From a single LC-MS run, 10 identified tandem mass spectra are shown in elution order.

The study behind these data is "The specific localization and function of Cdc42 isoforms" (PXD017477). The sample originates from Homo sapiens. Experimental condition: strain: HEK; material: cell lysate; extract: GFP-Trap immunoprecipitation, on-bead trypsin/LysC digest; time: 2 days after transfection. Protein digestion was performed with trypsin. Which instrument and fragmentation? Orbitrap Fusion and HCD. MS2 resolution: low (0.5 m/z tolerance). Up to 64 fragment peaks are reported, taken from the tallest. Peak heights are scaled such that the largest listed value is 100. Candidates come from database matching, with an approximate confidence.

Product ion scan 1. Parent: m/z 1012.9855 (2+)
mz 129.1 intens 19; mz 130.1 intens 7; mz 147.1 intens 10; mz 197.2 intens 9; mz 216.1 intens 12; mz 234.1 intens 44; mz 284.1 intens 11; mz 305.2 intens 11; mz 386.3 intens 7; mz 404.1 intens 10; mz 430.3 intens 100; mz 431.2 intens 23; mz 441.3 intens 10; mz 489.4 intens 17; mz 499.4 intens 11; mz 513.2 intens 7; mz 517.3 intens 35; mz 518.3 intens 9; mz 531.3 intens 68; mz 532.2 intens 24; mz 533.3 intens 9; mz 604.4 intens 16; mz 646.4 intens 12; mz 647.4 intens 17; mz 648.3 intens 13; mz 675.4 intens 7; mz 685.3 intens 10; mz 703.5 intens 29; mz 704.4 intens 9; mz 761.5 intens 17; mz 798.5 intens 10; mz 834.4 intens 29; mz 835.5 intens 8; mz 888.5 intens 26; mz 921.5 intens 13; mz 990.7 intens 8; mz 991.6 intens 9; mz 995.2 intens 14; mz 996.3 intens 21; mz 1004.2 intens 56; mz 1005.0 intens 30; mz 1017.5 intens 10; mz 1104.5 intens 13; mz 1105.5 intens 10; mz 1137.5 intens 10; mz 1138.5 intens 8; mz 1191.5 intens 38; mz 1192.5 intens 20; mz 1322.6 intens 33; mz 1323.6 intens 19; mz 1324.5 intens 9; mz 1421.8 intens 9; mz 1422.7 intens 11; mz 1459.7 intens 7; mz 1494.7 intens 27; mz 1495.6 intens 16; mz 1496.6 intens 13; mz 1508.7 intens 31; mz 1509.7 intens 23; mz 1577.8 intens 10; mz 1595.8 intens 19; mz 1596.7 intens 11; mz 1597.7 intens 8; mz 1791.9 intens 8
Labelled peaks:
m/z 147.1: y1
m/z 234.1: y2
m/z 430.3: y4
m/z 531.3: y5
m/z 646.4: y6
m/z 888.5: y9
m/z 1017.5: y10
m/z 1104.5: y11
m/z 1191.5: y12
m/z 1322.6: y13
m/z 1421.8: y14
m/z 1508.7: y15
m/z 404.1: b4
m/z 517.3: b5
m/z 604.4: b6
m/z 703.5: b7
m/z 834.4: b8
m/z 921.5: b9
m/z 1137.5: b11
m/z 1494.7: b15
m/z 1595.8: b16
m/z 798.5: b16++
m/z 1791.9: b18
m/z 129.1: y1-H2O
m/z 216.1: y2-H2O
m/z 513.2: y5-H2O
m/z 386.3: b4-H2O
m/z 499.4: b5-H2O
m/z 685.3: b7-H2O
m/z 990.7: b10-H2O
m/z 991.6: b10-NH3
m/z 1577.8: b16-H2O
m/z 489.4: a5
m/z 675.4: a7
m/z 1004.2: precursor-H2O++
m/z 431.2: y4 iso1
m/z 518.3: b5 iso1
m/z 532.2: y5 iso1
m/z 704.4: b7 iso1
m/z 835.5: b8 iso1
m/z 1105.5: y11 iso1
m/z 1138.5: b11 iso1
m/z 1192.5: y12 iso1
m/z 1323.6: y13 iso1
m/z 1495.6: b15 iso1
m/z 1509.7: y15 iso1
m/z 1596.7: b16 iso1
Hits:
#1 KGSMISVMSSEGNADTPVSK (very high)
Source protein: Neurofibromin (NF1, P21359)
Species: Homo sapiens

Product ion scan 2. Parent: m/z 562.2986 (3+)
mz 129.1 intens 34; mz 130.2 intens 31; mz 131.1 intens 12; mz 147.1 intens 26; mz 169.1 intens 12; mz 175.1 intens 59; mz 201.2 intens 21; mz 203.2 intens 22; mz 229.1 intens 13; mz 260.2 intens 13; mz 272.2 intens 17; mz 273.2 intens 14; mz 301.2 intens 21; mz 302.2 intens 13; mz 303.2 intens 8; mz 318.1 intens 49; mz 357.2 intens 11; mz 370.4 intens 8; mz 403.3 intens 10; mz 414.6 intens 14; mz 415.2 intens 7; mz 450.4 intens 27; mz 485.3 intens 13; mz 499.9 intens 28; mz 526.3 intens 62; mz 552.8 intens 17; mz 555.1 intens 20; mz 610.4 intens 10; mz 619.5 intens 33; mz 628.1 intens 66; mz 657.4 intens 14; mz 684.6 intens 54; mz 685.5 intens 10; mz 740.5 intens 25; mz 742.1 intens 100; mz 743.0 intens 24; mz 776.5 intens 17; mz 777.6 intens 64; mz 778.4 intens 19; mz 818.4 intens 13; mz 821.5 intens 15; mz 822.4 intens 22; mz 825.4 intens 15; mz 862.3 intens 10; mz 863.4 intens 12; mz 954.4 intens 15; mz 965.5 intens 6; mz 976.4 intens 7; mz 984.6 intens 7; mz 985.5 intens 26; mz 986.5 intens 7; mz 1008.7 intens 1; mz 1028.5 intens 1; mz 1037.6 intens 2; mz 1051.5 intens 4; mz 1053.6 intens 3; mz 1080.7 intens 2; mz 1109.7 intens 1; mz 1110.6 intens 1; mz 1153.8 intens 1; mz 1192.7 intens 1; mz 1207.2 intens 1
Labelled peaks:
m/z 175.1: y1
m/z 414.6: y7++
m/z 450.4: y8++
m/z 499.9: y9++
m/z 628.1: y11++
m/z 684.6: y12++
m/z 742.1: y13++
m/z 777.6: y14++
m/z 203.2: b2
m/z 318.1: b3
m/z 954.4: b9
m/z 619.5: b12-H2O++
m/z 403.3: a4
Hits:
#1 MADLQQVAPEATVRR (very high)
Source protein: Divergent protein kinase domain 1B (DIPK1B, Q5VUD6)
Species: Homo sapiens

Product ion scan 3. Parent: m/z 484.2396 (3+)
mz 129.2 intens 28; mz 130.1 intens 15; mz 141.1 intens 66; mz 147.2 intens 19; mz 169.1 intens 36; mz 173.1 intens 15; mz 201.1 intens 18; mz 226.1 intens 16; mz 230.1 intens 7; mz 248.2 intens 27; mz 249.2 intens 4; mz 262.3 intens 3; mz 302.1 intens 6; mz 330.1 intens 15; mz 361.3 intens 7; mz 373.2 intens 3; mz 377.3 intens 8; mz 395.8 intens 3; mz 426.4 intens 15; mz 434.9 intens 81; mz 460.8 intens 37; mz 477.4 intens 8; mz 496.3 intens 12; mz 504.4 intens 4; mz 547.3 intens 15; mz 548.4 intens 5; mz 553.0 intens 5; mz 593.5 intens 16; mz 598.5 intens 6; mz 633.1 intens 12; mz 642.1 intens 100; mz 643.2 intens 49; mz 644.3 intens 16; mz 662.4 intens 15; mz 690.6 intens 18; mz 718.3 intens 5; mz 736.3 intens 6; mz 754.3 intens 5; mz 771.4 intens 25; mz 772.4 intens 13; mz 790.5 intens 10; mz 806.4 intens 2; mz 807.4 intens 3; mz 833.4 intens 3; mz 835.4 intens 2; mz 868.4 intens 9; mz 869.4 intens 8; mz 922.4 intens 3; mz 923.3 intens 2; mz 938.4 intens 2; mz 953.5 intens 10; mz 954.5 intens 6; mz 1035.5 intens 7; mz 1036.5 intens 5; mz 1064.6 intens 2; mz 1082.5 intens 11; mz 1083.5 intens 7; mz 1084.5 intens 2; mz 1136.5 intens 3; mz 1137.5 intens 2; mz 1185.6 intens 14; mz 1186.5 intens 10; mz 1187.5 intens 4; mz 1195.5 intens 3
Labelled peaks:
m/z 147.2: y1
m/z 248.2: y2
m/z 361.3: y3
m/z 547.3: y4
m/z 662.4: y5
m/z 790.5: y6
m/z 953.5: y7
m/z 477.4: y7++
m/z 1082.5: y8
m/z 1185.6: y9
m/z 642.1: y10++
m/z 690.6: y11++
m/z 460.8: y11+++
m/z 169.1: b2
m/z 129.2: y1-H2O
m/z 230.1: y2-H2O
m/z 1064.6: y8-H2O
m/z 771.4: b7-H2O
m/z 141.1: a2
m/z 593.5: y9++ or b10-H2O++
m/z 548.4: y4 iso1
m/z 772.4: b7-H2O iso1
m/z 954.5: y7 iso1
m/z 1083.5: y8 iso1
m/z 1186.5: y9 iso1
Hits:
#1 APPCEYKDWLTK (high)
Source protein: DNA-dependent protein kinase catalytic subunit (PRKDC, P78527)
Species: Homo sapiens

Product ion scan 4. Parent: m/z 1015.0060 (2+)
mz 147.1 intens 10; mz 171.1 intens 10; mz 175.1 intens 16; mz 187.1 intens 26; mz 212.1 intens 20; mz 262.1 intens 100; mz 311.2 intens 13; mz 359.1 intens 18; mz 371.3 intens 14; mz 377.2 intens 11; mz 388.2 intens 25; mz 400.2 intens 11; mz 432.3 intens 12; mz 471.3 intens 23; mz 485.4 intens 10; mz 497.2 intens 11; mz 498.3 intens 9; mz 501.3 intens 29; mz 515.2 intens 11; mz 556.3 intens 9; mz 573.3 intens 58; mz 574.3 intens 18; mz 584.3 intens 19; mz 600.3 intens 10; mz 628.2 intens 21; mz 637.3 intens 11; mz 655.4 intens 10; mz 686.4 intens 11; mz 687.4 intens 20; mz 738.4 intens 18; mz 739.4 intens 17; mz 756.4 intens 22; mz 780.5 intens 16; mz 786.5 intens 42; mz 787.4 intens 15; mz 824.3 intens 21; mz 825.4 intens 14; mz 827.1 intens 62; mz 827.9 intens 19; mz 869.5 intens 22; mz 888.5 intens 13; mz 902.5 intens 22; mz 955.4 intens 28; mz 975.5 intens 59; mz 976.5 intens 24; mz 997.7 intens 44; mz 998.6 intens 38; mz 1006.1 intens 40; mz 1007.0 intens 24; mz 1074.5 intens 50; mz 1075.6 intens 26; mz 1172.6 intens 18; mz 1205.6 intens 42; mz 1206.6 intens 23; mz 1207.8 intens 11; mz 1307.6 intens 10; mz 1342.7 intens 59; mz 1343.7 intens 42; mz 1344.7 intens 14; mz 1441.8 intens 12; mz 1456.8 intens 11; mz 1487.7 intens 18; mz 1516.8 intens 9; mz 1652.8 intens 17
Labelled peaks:
m/z 175.1: y1
m/z 262.1: y2
m/z 573.3: y5
m/z 686.4: y6
m/z 787.4: y7
m/z 888.5: y8
m/z 975.5: y9
m/z 1074.5: y10
m/z 1205.6: y11
m/z 1342.7: y12
m/z 1441.8: y13
m/z 687.4: b7
m/z 824.3: b8
m/z 955.4: b9
m/z 1456.8: b14
m/z 556.3: y5-NH3
m/z 171.1: b2-H2O
m/z 359.1: b4-H2O or y3-H2O
m/z 377.2: y3 or b4
m/z 827.1: y15++ or b16++
m/z 1652.8: y15 or b16
m/z 1006.1: precursor-H2O++
m/z 574.3: y5 iso1
m/z 825.4: b8 iso1
m/z 976.5: y9 iso1
m/z 1075.6: y10 iso1
m/z 1206.6: y11 iso1
Hits:
#1 STSTPNVHMVSTTLPVDSR (very high)
Source protein: RAF proto-oncogene serine/threonine-protein kinase (RAF1, P04049)
Species: Homo sapiens

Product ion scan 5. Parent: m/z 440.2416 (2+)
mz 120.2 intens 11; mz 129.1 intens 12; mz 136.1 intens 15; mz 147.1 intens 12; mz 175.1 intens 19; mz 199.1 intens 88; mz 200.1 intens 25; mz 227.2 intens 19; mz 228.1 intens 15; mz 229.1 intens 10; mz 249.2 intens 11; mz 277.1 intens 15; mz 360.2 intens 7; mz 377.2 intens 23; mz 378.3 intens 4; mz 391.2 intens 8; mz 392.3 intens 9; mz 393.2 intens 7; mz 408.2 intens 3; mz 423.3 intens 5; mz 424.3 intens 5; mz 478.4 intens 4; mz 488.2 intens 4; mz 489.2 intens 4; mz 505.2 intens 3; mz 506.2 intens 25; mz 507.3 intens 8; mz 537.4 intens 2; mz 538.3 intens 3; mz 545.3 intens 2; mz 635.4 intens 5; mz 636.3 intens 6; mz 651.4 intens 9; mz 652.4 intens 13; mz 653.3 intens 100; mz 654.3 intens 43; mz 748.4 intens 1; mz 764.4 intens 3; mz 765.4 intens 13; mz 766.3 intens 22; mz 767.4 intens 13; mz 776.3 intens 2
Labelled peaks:
m/z 175.1: y1
m/z 377.2: y3
m/z 506.2: y4
m/z 653.3: y5
m/z 766.3: y6
m/z 227.2: b2
m/z 360.2: y3-NH3
m/z 488.2: y4-H2O
m/z 489.2: y4-NH3
m/z 636.3: y5-NH3
m/z 748.4: y6-H2O
m/z 199.1: a2
m/z 120.2: Imm-F
m/z 378.3: y3 iso1
m/z 507.3: y4 iso1
m/z 654.3: y5 iso1
m/z 767.4: y6 iso1
Hits:
#1 LLFEMAR (high)

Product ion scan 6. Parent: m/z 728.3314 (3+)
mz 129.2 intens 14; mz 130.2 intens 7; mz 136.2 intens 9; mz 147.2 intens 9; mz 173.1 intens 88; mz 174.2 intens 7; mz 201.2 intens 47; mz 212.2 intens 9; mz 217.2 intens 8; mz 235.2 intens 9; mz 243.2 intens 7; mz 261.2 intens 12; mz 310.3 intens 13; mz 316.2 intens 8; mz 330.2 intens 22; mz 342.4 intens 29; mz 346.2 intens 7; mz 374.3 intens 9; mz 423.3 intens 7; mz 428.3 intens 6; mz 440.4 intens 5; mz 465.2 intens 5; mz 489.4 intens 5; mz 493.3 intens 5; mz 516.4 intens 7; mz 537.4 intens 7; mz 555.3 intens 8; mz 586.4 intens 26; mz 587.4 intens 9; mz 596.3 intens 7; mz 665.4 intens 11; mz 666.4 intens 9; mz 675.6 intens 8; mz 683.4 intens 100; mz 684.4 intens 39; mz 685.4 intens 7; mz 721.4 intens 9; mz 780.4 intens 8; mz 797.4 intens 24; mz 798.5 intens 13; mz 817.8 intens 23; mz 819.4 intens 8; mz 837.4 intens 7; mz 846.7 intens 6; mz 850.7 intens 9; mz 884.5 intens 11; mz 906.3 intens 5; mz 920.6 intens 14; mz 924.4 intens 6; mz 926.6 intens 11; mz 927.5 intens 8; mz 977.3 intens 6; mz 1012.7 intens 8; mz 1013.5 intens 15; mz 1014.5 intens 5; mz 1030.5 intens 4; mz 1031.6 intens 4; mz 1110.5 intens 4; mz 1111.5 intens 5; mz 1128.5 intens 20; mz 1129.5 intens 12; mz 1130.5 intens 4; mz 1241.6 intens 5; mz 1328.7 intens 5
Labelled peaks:
m/z 147.2: y1
m/z 261.2: y2
m/z 374.3: y3
m/z 489.4: y4
m/z 586.4: y5
m/z 683.4: y6
m/z 797.4: y7
m/z 926.6: y8
m/z 1013.5: y9
m/z 1128.5: y10
m/z 1241.6: y11
m/z 1328.7: y12
m/z 201.2: b2
m/z 330.2: b3
m/z 493.3: b4
m/z 596.3: b5
m/z 129.2: y1-H2O
m/z 243.2: y2-H2O
m/z 780.4: y7-NH3
m/z 924.4: b9-H2O
m/z 173.1: a2
m/z 342.4: y6++ or b6++
m/z 136.2: Imm-Y
m/z 587.4: y5 iso1
m/z 684.4: y6 iso1
m/z 798.5: y7 iso1
m/z 1014.5: y9 iso1
m/z 1129.5: y10 iso1
Hits:
#1 SLEYCSTASIDSENPPDLNK (high)
Source protein: DNA-dependent protein kinase catalytic subunit (PRKDC, P78527)
Species: Homo sapiens

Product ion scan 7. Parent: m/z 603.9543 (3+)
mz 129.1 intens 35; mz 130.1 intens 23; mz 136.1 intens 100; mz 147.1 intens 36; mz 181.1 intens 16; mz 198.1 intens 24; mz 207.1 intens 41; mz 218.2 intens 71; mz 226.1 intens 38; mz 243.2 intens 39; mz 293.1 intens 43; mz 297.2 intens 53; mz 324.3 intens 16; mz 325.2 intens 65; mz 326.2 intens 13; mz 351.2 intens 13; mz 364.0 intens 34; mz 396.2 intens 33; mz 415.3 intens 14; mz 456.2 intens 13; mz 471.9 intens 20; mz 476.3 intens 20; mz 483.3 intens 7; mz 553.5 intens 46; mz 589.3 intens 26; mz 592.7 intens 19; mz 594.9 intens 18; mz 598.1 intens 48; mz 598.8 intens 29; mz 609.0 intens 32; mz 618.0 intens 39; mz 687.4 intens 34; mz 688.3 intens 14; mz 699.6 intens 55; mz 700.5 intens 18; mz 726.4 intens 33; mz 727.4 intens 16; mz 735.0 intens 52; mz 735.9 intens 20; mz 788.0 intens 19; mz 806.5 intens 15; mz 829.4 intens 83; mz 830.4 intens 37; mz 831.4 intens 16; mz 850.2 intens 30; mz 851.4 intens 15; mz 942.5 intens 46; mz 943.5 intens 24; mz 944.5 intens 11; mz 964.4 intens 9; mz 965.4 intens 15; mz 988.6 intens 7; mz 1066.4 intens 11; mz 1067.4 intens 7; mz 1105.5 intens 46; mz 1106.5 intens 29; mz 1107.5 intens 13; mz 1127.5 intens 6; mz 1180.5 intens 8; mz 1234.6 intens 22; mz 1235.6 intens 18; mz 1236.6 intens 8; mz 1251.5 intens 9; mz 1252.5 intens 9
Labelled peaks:
m/z 147.1: y1
m/z 218.2: y2
m/z 476.3: y4
m/z 589.3: y5
m/z 726.4: y6
m/z 829.4: y7
m/z 415.3: y7++
m/z 942.5: y8
m/z 471.9: y8++
m/z 1105.5: y9
m/z 553.5: y9++
m/z 1234.6: y10
m/z 618.0: y10++
m/z 699.6: y11++
m/z 735.0: y12++
m/z 243.2: b2
m/z 129.1: y1-H2O
m/z 226.1: b2-NH3
m/z 324.3: b3-H2O
m/z 325.2: b3-NH3
m/z 396.2: b4-NH3
m/z 687.4: b6-H2O
m/z 788.0: b13-H2O++
m/z 598.1: precursor-H2O+++
m/z 136.1: Imm-Y
m/z 727.4: y6 iso1
m/z 830.4: y7 iso1
m/z 943.5: y8 iso1
m/z 1106.5: y9 iso1
m/z 1235.6: y10 iso1
Hits:
#1 QNVAYEYLCHLEEAK (high)
Source protein: Ras GTPase-activating-like protein IQGAP1 (IQGAP1, P46940)
Species: Homo sapiens

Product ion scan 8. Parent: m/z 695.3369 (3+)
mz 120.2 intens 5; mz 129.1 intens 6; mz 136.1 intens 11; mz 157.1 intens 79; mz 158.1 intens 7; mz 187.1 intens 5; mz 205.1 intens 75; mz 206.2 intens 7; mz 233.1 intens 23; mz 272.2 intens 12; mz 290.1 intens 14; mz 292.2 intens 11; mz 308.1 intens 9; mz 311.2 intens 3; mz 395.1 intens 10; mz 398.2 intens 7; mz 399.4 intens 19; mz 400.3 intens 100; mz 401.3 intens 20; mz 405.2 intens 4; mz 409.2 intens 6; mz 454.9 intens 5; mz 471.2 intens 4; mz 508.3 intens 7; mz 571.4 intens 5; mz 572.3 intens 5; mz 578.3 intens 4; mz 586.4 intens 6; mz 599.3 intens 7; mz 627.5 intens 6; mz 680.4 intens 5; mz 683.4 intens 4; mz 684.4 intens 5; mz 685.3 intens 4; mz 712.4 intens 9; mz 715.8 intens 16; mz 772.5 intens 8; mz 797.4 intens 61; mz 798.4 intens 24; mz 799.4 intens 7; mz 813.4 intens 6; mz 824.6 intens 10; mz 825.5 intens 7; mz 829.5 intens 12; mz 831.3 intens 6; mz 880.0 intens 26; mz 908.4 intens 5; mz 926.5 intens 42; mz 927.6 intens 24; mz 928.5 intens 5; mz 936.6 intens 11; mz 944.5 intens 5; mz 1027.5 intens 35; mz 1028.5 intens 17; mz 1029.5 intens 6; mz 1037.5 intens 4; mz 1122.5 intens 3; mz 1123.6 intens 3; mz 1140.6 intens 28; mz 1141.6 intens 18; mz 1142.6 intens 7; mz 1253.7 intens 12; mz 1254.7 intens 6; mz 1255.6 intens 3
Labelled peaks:
m/z 400.3: y3
m/z 586.4: y5
m/z 797.4: y7
m/z 399.4: y7++
m/z 926.5: y8
m/z 1027.5: y9
m/z 1140.6: y10
m/z 1253.7: y11
m/z 627.5: y11++
m/z 824.6: y14++
m/z 233.1: b2
m/z 290.1: b3
m/z 831.3: b7
m/z 944.5: b8
m/z 129.1: y1-H2O
m/z 683.4: y6-NH3
m/z 908.4: y8-H2O
m/z 1123.6: y10-NH3
m/z 813.4: b7-H2O
m/z 205.1: a2
m/z 409.2: a4
m/z 136.1: Imm-Y
m/z 401.3: y3 iso1
m/z 798.4: y7 iso1
m/z 927.6: y8 iso1
m/z 1028.5: y9 iso1
m/z 1141.6: y10 iso1
m/z 1254.7: y11 iso1
Hits:
#1 TMGFCYQILTEPNADPRK (high)
Source protein: Importin-7 (IPO7, O95373)
Species: Homo sapiens

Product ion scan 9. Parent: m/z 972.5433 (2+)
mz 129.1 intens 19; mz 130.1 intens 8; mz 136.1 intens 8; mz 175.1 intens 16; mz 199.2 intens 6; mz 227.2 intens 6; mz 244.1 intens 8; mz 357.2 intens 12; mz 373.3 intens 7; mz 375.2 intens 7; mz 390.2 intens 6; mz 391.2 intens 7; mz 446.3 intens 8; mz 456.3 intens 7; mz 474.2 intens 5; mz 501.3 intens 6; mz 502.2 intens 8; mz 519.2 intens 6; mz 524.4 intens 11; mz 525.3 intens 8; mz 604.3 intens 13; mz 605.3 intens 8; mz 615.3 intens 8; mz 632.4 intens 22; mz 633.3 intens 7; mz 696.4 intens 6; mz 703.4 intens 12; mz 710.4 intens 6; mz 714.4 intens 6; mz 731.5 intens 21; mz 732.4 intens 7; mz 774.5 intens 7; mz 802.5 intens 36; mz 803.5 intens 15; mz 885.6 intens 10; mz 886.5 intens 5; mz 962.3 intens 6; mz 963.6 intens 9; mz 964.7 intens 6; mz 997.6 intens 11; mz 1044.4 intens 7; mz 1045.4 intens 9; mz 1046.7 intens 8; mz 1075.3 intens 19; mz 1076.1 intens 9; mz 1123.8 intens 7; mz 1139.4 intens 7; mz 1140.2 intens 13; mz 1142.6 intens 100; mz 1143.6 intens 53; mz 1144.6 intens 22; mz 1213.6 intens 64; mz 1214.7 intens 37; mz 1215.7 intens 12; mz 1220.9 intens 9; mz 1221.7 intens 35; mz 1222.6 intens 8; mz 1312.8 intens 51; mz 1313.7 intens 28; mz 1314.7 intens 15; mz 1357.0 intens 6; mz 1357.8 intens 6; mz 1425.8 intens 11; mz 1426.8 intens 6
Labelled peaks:
m/z 175.1: y1
m/z 1142.6: y11
m/z 1213.6: y12
m/z 1312.8: y13
m/z 1425.8: y14
m/z 390.2: b3
m/z 519.2: b4
m/z 632.4: b5
m/z 731.5: b6
m/z 885.6: b17++
m/z 373.3: b3-NH3
m/z 501.3: b4-H2O
m/z 502.2: b4-NH3
m/z 615.3: b5-NH3
m/z 714.4: b6-NH3
m/z 604.3: a5
m/z 703.4: a6
m/z 774.5: a7
m/z 802.5: y7 or b7
m/z 963.6: precursor-H2O++
m/z 633.3: b5 iso1
m/z 732.4: b6 iso1
m/z 1143.6: y11 iso1
m/z 1214.7: y12 iso1
m/z 1313.7: y13 iso1
m/z 1426.8: y14 iso1
Hits:
#1 KFNEIVAPGSVQCLAVLR (high)
Source protein: Serine/threonine-protein kinase MRCK beta (CDC42BPB, Q9Y5S2)
Species: Homo sapiens

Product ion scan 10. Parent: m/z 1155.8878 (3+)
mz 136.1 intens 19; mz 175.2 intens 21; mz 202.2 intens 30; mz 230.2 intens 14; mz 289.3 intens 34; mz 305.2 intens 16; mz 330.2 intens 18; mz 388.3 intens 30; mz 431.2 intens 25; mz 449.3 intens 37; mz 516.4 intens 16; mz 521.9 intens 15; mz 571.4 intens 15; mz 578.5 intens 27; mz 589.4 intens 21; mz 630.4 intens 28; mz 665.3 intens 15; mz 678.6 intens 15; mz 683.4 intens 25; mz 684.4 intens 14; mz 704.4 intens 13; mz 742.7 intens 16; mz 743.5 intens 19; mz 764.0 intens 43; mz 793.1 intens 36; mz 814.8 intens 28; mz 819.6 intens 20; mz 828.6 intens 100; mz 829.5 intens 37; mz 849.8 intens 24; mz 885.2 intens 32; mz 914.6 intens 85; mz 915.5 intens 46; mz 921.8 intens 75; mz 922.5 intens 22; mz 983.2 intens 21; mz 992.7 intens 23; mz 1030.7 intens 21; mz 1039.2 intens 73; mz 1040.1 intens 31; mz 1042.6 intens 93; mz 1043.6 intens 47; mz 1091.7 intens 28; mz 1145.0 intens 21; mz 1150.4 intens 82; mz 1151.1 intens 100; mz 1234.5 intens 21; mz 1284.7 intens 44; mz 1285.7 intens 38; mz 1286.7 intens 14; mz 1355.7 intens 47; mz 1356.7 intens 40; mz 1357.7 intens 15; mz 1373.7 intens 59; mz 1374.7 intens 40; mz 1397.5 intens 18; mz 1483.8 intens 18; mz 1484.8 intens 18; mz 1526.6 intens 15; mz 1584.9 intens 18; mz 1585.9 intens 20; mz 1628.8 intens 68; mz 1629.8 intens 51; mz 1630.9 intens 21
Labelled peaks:
m/z 175.2: y1
m/z 289.3: y2
m/z 388.3: y3
m/z 516.4: y4
m/z 630.4: y5
m/z 743.5: y6
m/z 914.6: y8
m/z 1042.6: y9
m/z 521.9: y9++
m/z 578.5: y10++
m/z 1284.7: y11
m/z 1355.7: y12
m/z 678.6: y12++
m/z 1483.8: y13
m/z 742.7: y13++
m/z 1584.9: y14
m/z 793.1: y14++
m/z 849.8: y15++
m/z 202.2: b2
m/z 305.2: b3
m/z 1234.5: b11
m/z 1397.5: b12
m/z 1526.6: b13
m/z 764.0: b13++
m/z 828.6: b14++
m/z 885.2: b15++
m/z 1091.7: b19++
m/z 983.2: b17-H2O++
m/z 136.1: Imm-Y
m/z 915.5: y8 iso1
m/z 1043.6: y9 iso1
m/z 1285.7: y11 iso1
m/z 1356.7: y12 iso1
m/z 1484.8: y13 iso1
m/z 1585.9: y14 iso1
Hits:
#1 NSCISEEERDAYEELLTQAEIQGNINKVNR (high)
Source protein: Ras GTPase-activating-like protein IQGAP2 (IQGAP2, Q13576)
Species: Homo sapiens